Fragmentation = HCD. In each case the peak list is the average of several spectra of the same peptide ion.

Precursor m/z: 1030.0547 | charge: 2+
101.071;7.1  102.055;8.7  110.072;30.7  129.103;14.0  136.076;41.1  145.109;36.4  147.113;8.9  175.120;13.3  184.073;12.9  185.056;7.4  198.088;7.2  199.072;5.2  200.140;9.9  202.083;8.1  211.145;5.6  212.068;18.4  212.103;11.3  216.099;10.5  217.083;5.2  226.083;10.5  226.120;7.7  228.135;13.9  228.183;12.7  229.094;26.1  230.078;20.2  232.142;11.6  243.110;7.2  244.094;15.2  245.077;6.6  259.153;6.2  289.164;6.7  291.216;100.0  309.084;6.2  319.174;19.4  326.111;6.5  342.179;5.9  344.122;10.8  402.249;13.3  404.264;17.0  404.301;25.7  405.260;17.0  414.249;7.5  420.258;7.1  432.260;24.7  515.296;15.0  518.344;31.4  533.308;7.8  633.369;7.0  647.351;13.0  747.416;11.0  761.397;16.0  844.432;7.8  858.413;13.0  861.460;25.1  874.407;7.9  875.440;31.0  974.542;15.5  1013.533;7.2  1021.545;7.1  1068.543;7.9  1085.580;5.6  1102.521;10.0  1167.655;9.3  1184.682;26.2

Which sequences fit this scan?
(itraq4)-SSITNNNPLLNNDNIK(itraq4)
Confidence: secure

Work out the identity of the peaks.
291.216 (y1), 145.109 (cleaved tag), 518.344 (y3), 875.440 (b7), 1184.682 (y9), 229.094 (int(NN)), 404.301 (y2), 861.460 (y6), 432.260 (b3), 230.078 (int(ND)), 319.174 (b2), 404.264 (a3), 761.397 (b6), 974.542 (y7), 515.296 (b4-H2O), 228.135 (int(LN)), 647.351 (b5), 858.413 (b7-NH3), 232.142 (b1), 212.103 (int(NP)), 747.416 (y5), 344.122 (int(NND)), 216.099 (int(TN)), 200.140 (int(LN-CO)), 1167.655 (y9-NH3), 202.083 (int(ND-CO)), 1068.543 (b9-NH3), 844.432 (y6-NH3), 533.308 (b4), 414.249 (b3-H2O), 198.088 (int(TN-H2O)), 1021.545 (precursor-NH3²⁺), 633.369 (y4), 342.179 (int(LNN)), 211.145 (int(PL)), 1085.580 (b9)

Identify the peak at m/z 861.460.
m/z 861.460: y6, the last 6 residues (NNDNIK), charge 1+.